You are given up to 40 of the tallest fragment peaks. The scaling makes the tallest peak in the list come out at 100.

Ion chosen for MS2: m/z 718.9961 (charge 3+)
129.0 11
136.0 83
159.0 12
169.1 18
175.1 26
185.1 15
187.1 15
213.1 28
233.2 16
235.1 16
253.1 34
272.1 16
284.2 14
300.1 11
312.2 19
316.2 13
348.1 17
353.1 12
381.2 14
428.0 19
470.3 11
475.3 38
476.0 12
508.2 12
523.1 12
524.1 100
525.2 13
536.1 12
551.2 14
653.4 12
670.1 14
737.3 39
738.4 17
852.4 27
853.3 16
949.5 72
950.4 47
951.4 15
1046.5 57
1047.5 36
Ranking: no confident match

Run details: The sample is from Mus musculus. The instrument was Orbitrap Fusion Lumos. Expect fragment mass errors of up to 0.5 m/z.